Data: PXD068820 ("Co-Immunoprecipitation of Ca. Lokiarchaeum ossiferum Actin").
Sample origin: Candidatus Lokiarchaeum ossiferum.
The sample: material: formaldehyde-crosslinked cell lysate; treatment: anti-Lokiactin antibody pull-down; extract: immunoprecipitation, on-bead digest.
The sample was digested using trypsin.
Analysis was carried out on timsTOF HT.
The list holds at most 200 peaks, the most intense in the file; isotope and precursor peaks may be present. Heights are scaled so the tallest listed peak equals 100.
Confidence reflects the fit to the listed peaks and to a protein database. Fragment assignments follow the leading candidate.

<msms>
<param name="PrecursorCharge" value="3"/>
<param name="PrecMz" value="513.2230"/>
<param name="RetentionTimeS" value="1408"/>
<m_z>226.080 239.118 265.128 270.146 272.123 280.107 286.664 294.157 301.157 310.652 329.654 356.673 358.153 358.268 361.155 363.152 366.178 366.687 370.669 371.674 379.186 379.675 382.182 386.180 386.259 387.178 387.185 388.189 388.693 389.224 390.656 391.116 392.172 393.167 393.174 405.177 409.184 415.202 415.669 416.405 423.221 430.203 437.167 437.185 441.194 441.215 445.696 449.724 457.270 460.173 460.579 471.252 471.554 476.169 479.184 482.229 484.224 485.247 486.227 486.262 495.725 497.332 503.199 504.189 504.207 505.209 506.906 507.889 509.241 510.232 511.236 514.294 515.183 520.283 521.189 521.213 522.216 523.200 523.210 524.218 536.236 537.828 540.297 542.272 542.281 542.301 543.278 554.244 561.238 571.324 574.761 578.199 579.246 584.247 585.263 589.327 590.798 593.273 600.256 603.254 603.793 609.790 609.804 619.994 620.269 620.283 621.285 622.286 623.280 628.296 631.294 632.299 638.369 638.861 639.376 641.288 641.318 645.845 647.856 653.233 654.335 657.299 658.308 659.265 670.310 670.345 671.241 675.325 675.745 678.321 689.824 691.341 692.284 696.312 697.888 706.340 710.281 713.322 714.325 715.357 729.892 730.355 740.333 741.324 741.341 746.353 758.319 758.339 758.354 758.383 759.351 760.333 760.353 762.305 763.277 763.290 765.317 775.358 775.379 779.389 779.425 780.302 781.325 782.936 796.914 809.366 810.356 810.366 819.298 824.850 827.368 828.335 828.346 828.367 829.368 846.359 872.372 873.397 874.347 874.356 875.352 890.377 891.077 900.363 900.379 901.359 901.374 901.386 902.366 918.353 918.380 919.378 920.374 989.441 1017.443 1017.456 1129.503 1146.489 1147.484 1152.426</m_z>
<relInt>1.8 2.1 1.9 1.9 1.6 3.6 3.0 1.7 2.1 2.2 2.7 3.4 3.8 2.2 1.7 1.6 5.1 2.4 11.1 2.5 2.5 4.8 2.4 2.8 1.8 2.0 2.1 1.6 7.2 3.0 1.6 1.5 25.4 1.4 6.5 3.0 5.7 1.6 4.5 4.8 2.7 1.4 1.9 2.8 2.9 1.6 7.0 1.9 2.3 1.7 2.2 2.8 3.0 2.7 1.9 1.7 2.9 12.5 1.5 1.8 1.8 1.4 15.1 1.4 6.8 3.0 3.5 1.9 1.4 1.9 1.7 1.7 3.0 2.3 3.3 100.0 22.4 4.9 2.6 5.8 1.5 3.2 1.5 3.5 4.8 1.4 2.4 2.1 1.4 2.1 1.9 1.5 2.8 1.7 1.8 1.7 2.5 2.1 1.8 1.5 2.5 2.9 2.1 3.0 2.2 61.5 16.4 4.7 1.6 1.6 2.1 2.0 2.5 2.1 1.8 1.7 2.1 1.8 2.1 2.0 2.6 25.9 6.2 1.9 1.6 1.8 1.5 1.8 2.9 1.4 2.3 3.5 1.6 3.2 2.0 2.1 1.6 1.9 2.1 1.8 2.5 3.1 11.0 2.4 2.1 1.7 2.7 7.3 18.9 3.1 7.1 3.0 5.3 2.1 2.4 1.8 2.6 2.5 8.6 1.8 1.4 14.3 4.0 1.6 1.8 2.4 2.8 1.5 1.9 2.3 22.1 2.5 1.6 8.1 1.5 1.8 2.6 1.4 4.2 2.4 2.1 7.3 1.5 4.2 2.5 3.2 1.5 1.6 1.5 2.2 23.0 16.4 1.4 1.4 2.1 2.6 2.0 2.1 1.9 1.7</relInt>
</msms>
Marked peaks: y3 +C[Carbamidomethyl]GR 392.172; y4 +E 521.213; y5 +V 620.283; y6 +C[Carbamidomethyl] 780.302; y6^2+ 390.656; b3 +FTH 386.180; b4 +V 485.247; b5 +G 542.272; b6 +D 657.299; b7 +T 758.354; b7^2+ 379.675; b8 +C[Carbamidomethyl] 918.380; b9 +V 1017.443; b10 +E 1146.489; y4-H2O 503.199; y4-NH3 504.189; y5-NH3 603.254; y6-H2O 762.305; y6-NH3 763.277; b7-H2O 740.333; b7-H2O^2+ 370.669; b8-H2O 900.363; a7 730.355; a8 890.377; internal VGD 272.123; internal HVG 294.157; internal TC[Carbamidomethyl]V 361.155; internal HVGD 409.184; y3 isotope 393.174; y4-H2O isotope 504.207; y4-H2O 2nd isotope 505.209; y4 isotope 522.216; b5 isotope 543.278; y5 isotope 621.285; y5 2nd isotope 622.286; b6 isotope 658.308; b7-H2O isotope 741.341; b7 isotope 759.351; b7 2nd isotope 760.353; b8-H2O isotope 901.359; b8-H2O isotope 901.374; b8-H2O 2nd isotope 902.366; b8 isotope 919.378; b8 2nd isotope 920.374; b10 isotope 1147.484
Sequence: FTHVGDTC[Carbamidomethyl]VEC[Carbamidomethyl]GR
Confidence in the match: very high
Mass error: +1.4 ppm; Bond coverage: 8 of 12; Protein match: Formate dehydrogenase subunit beta (NEF87_000179, A0ABY6HMU2); Location: 305-317; Taxon: Candidatus Lokiarchaeum; Observed mass: 1536.647 Da; Order not fixed by the main ion series: F1-H3, C11-R13